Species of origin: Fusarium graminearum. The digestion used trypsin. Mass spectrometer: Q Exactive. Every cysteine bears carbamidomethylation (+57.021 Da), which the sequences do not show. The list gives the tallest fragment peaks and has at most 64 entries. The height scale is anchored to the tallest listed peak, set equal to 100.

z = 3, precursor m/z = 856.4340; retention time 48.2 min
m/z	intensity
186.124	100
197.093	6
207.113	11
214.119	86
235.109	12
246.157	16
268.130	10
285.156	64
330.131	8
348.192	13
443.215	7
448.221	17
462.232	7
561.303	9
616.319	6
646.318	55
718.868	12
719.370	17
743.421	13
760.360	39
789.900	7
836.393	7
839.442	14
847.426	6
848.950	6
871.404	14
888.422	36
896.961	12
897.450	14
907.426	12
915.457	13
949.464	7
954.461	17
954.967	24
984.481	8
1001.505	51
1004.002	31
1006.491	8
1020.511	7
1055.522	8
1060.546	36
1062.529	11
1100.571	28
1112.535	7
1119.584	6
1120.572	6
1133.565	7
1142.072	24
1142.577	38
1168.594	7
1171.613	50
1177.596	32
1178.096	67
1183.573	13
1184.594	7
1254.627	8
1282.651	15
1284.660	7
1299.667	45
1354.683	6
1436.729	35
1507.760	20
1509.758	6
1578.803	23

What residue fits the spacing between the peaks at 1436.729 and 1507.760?
A gap of 71.031 fits alanine (A), residue mass 71.037.

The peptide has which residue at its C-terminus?
Arginine, symbol R.

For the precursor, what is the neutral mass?
Taking the proton mass 1.00728 off the m/z and then multiplying by 3 gives 2566.280 Da.

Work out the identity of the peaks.
y2+ +AR (246.157), y4+ +SE (462.232), y6+ +PS (646.318), y7+ +N (760.360), y8+ +Q (888.422), y9+ +L (1001.505), y10+ +V (1100.571), y11+ +A (1171.613), y12+ +Q (1299.667), y13+ +H (1436.729), y13++ (718.868), y14+ +A (1507.760), y15+ +A (1578.803), y15++ (789.900), y16++ +V (839.442), y17++ +D (896.961), y18++ +D (954.461), y19++ +V (1004.002), y21++ +YL (1142.072), y22++ +A (1177.596), b2+ +NV (214.119), b3+ +A (285.156), b4+ +Y (448.221), b5+ +L (561.303), y9-NH3+ (984.481), y12-NH3+ (1282.651), y21-NH3++ (1133.565), y22-H2O++ (1168.594), b2-NH3+ (197.093), b3-NH3+ (268.130), a2+ (186.124), internal AY-CO (207.113), internal AY (235.109), internal VDD (330.131), internal AYL (348.192), internal LVDD (443.215), y13++ 13C (719.370), y18++ 13C (954.967), y21++ 13C (1142.577), y22++ 13C (1178.096)

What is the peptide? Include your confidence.
NVAYLVDDVAAHQAVLQNPSSEAR (very strong, 99%)

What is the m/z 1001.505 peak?
The peak at m/z 1001.505 is the ion y9+, which here means the last 9 residues (LQNPSSEAR), charge 1+.